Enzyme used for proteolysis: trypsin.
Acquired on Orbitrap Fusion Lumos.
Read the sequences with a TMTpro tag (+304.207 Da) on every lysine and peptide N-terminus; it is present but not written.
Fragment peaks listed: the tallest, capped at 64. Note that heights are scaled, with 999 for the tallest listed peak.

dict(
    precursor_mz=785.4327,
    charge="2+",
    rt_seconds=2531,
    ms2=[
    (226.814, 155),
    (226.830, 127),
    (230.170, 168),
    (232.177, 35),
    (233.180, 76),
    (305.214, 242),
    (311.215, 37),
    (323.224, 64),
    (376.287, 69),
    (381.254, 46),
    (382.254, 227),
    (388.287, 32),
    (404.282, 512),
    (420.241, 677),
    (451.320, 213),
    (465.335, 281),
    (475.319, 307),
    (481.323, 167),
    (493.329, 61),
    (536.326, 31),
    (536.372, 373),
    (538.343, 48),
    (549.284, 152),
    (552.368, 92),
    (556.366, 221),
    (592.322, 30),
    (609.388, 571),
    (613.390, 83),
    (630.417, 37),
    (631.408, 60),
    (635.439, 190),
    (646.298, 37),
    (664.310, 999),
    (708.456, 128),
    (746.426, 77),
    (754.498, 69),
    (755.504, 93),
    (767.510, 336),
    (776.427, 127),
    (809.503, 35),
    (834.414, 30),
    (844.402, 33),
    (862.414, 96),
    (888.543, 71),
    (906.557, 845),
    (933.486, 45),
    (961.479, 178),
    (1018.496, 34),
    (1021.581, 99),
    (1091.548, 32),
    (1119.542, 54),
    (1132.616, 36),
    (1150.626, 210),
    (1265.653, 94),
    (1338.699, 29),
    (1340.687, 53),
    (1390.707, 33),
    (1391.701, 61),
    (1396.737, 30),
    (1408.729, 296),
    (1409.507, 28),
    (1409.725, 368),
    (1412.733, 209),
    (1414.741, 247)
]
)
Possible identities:
1. N[Deamidated]EDPTVGTK, probability 0.99
Molecular formula: C55[13C]14H114N12[15N]4O24; Precursor mass error: -2.2 ppm; Matched intensity: 48%; Cleavages seen: 8 of 8; Species: Bdellovibrio bacteriovorus; Precursor neutral mass: 1568.851 Da; Residues the ladder does not order: none
Peak assignments: 664.310 (b3+); 906.557 (y6+); 420.241 (b1+); 609.388 (y3+); 305.214 (intact tag); 451.320 (y1+); 1150.626 (y8+); 961.479 (b6+); 549.284 (b2+); 708.456 (y4+); 776.427 (precursor-H2O++); 1021.581 (y7+); 862.414 (b5+); 552.368 (y2+); 888.543 (y6-H2O+); 1119.542 (b8+); 933.486 (a6+); 646.298 (b3-H2O+); 1132.616 (y8-H2O+); 809.503 (y5+); 1018.496 (b7+); 844.402 (b5-H2O+); 1091.548 (a8+); 834.414 (a5+)